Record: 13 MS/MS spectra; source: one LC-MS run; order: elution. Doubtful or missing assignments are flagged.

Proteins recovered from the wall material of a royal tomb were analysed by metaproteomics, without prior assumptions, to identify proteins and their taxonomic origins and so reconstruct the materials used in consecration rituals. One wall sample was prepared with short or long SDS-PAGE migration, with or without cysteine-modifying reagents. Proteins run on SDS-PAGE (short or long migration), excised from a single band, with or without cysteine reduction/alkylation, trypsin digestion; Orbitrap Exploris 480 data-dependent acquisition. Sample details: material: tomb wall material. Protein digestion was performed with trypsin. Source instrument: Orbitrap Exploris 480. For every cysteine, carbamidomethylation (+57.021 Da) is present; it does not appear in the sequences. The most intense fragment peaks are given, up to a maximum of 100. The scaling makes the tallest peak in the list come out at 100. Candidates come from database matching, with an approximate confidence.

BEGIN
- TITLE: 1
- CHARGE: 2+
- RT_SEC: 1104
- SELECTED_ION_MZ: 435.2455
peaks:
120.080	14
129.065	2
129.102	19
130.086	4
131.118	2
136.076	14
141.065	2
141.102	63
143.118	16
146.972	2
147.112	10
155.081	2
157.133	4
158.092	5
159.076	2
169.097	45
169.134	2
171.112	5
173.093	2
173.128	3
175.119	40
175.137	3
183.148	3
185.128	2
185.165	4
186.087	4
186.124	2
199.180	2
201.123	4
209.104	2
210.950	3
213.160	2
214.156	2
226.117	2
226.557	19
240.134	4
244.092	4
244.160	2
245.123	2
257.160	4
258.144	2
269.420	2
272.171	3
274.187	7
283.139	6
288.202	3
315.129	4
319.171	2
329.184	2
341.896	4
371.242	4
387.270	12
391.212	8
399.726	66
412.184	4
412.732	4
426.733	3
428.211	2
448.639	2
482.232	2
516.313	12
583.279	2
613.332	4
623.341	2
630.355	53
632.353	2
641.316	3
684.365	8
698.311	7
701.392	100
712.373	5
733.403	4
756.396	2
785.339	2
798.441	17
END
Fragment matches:
y1 175.12
y2 274.19
y4 516.31
y5 630.36
y6 701.39
y7 798.44
y7^2 399.73
b2 169.10
b3 240.13
y1-NH3 158.09
y2-NH3 257.16
y5-NH3 613.33
y6-NH3 684.37
y7-NH3^2 391.21
a2 141.10
prec-NH3^2 426.73
internal AN 186.09
internal PAN 283.14
internal ANE(me)V 428.21
Best match: APANE(me)VVR
Est. probability: 0.45

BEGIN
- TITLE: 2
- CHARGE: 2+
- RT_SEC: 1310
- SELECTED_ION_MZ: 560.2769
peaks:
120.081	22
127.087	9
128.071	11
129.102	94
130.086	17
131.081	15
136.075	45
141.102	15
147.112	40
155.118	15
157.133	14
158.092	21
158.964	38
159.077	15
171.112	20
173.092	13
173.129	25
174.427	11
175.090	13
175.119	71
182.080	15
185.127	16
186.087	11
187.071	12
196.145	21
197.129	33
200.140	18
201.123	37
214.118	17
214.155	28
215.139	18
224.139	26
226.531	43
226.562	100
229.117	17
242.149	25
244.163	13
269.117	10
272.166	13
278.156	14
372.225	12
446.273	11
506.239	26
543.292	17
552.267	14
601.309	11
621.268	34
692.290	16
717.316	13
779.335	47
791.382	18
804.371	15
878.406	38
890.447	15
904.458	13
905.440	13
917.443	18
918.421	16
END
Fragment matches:
y1 147.11
y2 278.16
y5 506.24
y6 621.27
y8 779.34
y9 878.41
b2 242.15
y1-H2O 129.10
y1-NH3 130.09
b2-H2O 224.14
a2 214.16
Best match: QLVSAN(deam)GGNMK
Est. probability: 0.98
Modified residues: deamidation on N6 | Theoretical neutral mass: 1118.5390 Da | Stretches of unproven order: Q1-L2, S4-A5, G7-N9

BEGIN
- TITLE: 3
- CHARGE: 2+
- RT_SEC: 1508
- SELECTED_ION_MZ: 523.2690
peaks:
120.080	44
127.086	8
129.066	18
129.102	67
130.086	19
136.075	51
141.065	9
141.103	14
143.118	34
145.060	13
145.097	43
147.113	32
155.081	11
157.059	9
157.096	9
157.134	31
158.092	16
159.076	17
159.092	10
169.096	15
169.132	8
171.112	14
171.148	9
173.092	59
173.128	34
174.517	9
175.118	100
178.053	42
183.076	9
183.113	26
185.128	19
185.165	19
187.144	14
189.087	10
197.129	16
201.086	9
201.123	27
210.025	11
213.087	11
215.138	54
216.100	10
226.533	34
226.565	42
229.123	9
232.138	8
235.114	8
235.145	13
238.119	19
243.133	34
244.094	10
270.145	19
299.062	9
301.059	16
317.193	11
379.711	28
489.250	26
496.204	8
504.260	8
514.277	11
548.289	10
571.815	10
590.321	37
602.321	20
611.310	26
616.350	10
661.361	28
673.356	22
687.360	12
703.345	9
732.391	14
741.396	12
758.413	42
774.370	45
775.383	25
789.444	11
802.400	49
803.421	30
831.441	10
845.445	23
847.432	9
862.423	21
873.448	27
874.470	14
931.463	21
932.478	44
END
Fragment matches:
y1 175.12
y3 317.19
y5 489.25
y6 602.32
y7 673.36
y8 802.40
y9 931.46
b2 243.13
y1-NH3 158.09
a2 215.14
Best match: IEEALGDAAR as its M+1 isotope
Est. probability: 0.85
Modified residues: none | Theoretical neutral mass: 1043.5247 Da | Stretches of unproven order: G6-D7

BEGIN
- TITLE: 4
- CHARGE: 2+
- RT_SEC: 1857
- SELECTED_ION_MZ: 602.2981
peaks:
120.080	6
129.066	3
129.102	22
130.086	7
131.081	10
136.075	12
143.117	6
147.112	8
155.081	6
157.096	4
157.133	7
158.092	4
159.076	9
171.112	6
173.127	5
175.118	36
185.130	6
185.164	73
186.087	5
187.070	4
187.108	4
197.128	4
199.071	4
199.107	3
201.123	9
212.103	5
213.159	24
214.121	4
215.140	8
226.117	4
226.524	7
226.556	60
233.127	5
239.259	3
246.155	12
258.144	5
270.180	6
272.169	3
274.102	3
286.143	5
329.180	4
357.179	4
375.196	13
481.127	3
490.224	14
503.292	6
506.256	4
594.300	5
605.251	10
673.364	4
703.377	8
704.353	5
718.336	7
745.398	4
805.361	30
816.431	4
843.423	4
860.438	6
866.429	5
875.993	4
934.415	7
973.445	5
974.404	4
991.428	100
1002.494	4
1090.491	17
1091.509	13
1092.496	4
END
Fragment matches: none
Best match: none found

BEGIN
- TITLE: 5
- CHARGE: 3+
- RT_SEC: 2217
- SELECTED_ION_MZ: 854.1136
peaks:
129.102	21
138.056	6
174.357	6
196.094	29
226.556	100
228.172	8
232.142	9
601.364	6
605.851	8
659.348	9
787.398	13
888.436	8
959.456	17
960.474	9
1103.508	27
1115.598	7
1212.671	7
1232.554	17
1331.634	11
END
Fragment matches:
y2 232.14
y6 659.35
y7 787.40
y9 959.46
y11 1103.51
y12 1232.55
y13 1331.63
y17^2 888.44
b2 228.17
b11-H2O^2 605.85
Best match: KVVITKDETTIVEGSGDQGQIEGR as its M+1 isotope
Est. probability: 0.90
Modified residues: none | Theoretical neutral mass: 2558.3188 Da | Stretches of unproven order: K1-V2, V3-D7, E8-I11, G14-S15, G16-D17, G19-E22, G23-R24

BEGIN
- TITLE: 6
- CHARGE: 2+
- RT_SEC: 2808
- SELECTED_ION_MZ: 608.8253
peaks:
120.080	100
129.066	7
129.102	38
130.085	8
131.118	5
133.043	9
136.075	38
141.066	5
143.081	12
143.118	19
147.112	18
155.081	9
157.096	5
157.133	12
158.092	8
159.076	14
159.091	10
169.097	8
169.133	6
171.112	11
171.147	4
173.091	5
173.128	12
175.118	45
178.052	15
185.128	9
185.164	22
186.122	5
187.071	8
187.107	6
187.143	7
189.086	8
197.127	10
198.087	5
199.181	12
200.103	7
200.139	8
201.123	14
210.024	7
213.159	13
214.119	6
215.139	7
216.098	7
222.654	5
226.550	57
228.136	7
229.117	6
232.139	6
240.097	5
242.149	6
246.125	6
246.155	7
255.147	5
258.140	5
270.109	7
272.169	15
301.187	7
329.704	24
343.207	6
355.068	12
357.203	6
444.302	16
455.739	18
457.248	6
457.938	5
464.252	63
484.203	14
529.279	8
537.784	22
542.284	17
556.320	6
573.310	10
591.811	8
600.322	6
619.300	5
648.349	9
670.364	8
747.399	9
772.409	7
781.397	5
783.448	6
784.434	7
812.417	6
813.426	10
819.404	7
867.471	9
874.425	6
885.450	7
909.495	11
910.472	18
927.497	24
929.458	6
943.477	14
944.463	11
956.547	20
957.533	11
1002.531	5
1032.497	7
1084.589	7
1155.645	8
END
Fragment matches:
y1 175.12
y2 246.16
y3 343.21
y4 457.25
y5 556.32
y6 670.36
y7 783.45
y8 943.48
b2 159.08
y1-NH3 158.09
b2-H2O 141.07
immonium C(cam) 133.04
Best match: TGICLNVNPAR as its M+2 isotope
Est. probability: 0.90
Modified residues: only the fixed ones | Theoretical neutral mass: 1213.6237 Da | Stretches of unproven order: T1-G2

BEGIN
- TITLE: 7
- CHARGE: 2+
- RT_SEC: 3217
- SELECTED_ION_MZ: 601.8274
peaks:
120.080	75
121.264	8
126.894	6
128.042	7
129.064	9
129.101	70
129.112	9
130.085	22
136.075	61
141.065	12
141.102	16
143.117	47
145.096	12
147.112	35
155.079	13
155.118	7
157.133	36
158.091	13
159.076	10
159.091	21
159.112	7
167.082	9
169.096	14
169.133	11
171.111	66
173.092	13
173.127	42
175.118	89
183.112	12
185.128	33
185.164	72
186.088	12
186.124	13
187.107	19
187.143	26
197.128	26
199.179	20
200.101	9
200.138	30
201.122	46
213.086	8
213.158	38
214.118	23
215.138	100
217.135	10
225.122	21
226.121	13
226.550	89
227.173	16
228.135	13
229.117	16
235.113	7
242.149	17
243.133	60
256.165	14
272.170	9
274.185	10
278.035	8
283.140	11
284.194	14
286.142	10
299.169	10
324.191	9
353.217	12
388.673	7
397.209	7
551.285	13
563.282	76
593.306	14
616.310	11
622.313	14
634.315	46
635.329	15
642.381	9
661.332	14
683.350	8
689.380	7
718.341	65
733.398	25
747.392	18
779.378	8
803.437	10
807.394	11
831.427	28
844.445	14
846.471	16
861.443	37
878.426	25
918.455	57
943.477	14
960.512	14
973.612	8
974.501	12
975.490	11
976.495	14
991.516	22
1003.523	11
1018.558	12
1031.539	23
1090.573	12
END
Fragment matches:
y1 175.12
y7 718.34
y8 831.43
y9 918.46
y10 1031.54
b2 171.11
b3 284.19
y1-NH3 158.09
b4-H2O 353.22
a2 143.12
immonium R 129.11
Best match: AVLSLGSNLGDR as its M+1 isotope
Est. probability: 0.90
Modified residues: none | Theoretical neutral mass: 1200.6463 Da | Stretches of unproven order: A1-V2, G6-D11

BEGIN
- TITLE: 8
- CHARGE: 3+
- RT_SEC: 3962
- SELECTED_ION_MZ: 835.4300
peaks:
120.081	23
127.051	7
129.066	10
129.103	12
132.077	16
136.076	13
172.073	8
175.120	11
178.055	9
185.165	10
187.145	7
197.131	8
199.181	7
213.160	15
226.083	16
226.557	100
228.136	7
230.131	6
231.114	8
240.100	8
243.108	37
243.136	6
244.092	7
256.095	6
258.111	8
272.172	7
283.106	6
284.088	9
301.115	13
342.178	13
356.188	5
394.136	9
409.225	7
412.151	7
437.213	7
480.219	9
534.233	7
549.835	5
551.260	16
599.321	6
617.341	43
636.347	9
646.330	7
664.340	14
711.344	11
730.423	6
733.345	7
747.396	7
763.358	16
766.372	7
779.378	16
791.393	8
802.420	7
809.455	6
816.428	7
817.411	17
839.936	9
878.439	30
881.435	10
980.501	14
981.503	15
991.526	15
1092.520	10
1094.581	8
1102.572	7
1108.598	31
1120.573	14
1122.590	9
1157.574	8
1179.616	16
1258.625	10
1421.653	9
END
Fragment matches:
y1 175.12
y2 272.17
y5 617.34
y6 730.42
y10 1108.60
y11 1179.62
b2 243.11
b3 342.18
y3-NH3 356.19
y5-H2O 599.32
y21-NH3^2 1122.59
b2-NH3 226.08
b17-H2O^2 878.44
immonium F 120.08
Best match: NQVEEIIGQGQQAPSGHIPFTPR as its M+1 isotope
Est. probability: 0.90
Modified residues: none | Theoretical neutral mass: 2502.2615 Da | Stretches of unproven order: N1-Q2, E4-Q12, P14-H17, P19-T21

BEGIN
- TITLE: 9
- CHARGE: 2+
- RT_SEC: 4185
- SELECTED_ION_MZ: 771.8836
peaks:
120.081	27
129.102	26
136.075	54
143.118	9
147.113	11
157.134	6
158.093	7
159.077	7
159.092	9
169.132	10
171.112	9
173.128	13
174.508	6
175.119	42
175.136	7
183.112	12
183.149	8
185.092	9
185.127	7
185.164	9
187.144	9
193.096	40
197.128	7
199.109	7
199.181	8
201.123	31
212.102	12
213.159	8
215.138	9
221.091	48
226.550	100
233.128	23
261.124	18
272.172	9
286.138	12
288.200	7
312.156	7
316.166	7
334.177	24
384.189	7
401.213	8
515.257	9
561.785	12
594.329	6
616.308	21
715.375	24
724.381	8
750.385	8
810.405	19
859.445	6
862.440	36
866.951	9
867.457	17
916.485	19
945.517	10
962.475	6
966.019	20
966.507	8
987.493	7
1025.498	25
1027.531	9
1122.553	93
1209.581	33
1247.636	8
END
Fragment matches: none
Best match: not identified

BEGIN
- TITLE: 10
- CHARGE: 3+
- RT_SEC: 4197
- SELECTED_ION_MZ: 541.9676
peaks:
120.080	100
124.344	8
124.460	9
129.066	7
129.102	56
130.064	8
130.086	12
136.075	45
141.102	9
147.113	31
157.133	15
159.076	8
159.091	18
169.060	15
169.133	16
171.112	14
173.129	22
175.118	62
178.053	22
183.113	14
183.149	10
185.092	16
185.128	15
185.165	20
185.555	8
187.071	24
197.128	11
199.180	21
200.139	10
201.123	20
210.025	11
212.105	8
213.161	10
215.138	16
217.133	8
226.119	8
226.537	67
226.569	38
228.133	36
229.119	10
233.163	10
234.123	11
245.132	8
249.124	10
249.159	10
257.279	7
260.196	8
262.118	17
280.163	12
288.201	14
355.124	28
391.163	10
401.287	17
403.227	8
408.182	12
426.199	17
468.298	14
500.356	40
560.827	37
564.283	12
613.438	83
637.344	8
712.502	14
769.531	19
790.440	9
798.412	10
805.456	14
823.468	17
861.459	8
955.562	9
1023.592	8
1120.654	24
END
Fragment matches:
y1 147.11
y2 260.20
y4 468.30
y8 823.47
y10 1023.59
y11 1120.65
y11^2 560.83
b2 229.12
y1-H2O 129.10
y1-NH3 130.09
a2 201.12
internal N(deam)FQ 391.16
immonium F 120.08
Best match: IN(deam)FQPSLGNALHAIK
Est. probability: 0.60
Competing matches: INFQ(deam)PSLGNALHAIK, probability 0.30

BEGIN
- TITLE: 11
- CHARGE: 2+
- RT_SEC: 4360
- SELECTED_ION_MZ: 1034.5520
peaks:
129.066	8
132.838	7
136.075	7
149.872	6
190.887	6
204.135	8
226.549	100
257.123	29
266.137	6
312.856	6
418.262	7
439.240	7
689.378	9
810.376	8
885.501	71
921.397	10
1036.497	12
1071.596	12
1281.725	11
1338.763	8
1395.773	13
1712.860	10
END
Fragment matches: none
Best match: no reliable match

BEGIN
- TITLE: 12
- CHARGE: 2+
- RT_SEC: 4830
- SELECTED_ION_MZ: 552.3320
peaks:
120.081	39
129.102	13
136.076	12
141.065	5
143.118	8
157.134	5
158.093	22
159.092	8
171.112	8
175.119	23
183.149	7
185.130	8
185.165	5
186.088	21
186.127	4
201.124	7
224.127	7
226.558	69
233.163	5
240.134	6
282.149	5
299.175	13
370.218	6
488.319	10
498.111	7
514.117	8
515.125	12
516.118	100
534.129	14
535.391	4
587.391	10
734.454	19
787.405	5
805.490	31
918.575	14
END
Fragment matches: none
Best match: no confident match

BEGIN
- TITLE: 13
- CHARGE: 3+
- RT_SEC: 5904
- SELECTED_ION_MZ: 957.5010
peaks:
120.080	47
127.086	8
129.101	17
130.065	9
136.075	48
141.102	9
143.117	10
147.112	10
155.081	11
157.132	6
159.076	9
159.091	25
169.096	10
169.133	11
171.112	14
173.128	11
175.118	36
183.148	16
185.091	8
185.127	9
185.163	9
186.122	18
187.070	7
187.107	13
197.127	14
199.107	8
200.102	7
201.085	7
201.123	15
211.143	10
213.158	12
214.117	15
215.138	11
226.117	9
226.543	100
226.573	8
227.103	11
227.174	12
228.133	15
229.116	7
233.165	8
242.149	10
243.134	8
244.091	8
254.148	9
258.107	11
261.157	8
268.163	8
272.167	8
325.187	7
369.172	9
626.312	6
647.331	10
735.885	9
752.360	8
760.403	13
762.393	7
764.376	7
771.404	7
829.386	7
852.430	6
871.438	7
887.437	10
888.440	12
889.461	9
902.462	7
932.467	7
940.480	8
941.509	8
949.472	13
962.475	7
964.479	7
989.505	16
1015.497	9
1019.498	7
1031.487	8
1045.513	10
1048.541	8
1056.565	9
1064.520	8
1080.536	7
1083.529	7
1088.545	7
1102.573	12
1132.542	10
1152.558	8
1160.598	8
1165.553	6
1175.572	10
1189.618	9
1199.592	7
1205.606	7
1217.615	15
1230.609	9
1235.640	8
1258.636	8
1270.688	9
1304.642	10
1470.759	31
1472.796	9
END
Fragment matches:
y1 147.11
y12 1175.57
b7 760.40
y1-H2O 129.10
y8-H2O 871.44
y26-H2O^2 1304.64
b11-H2O 1160.60
immonium F 120.08
immonium W 159.09
Best match: MLMGTIITGLFVALSM(ox)TAGGGAWDNAKK
Est. probability: 0.60